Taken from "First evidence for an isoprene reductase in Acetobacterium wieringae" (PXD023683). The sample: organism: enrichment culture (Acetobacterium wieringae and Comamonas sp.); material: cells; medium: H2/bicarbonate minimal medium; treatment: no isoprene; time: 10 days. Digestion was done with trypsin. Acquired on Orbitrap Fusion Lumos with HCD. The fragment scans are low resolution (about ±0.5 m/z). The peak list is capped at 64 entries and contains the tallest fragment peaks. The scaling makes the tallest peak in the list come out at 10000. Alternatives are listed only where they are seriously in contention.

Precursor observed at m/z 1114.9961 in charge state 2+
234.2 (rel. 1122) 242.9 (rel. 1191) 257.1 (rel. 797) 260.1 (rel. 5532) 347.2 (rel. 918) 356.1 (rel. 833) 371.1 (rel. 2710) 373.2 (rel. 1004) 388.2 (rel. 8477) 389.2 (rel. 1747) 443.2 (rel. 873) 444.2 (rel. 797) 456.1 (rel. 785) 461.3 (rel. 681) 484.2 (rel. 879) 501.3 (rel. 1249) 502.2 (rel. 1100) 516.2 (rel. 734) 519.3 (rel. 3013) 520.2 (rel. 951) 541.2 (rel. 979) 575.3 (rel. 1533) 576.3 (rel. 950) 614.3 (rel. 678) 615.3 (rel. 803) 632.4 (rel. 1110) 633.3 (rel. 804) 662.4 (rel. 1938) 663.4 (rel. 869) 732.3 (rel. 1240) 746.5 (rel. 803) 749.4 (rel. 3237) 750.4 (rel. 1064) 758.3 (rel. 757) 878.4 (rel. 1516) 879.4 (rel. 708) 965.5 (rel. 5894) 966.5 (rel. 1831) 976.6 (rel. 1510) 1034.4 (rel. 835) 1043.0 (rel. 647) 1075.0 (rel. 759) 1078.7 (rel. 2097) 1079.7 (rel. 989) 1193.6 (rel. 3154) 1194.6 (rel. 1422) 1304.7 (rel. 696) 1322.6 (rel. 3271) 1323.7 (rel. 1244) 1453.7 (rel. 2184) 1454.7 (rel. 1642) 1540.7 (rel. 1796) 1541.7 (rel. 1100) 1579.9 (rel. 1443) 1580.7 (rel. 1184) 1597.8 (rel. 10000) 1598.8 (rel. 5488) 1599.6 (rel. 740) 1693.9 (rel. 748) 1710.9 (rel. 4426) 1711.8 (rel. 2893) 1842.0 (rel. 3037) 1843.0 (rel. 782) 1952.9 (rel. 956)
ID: MQQMLGSMEDISESSNNISK
Est. probability: 99%
Chemical formula: C88H149N25O36S3; Cleavages seen: 17 of 19; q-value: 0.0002; Neutral mass: 2227.978 Da; Residues the ladder does not order: M1-Q2, S19-K20
Fragment assignments: 234.2 y2 +SK | 347.2 y3 +I | 461.3 y4 +N | 575.3 y5 +N | 662.4 y6 +S | 749.4 y7 +S | 878.4 y8 +E | 965.5 y9 +S | 1078.7 y10 +I | 1193.6 y11 +D | 1322.6 y12 +E | 1453.7 y13 +M | 1540.7 y14 +S | 1597.8 y15 +G | 1710.9 y16 +L | 1842.0 y17 +M | 260.1 b2 +MQ | 388.2 b3 +Q | 519.3 b4 +M | 632.4 b5 +L | 732.3 y7-17 | 1304.7 y12-18 | 1693.9 y16-17 | 1952.9 y18-17 | 976.6 y18-18^2+ | 371.1 b3-17 | 501.3 b4-18 | 614.3 b5-18 | 615.3 b5-17 | 758.3 b7-18 | 389.2 b3 isotope | 520.2 b4 isotope | 663.4 y6 isotope | 750.4 y7 isotope | 966.5 y9 isotope | 1079.7 y10 isotope | 1194.6 y11 isotope | 1323.7 y12 isotope | 1454.7 y13 isotope | 1541.7 y14 isotope | 1598.8 y15 isotope | 1711.8 y16 isotope | 1843.0 y17 isotope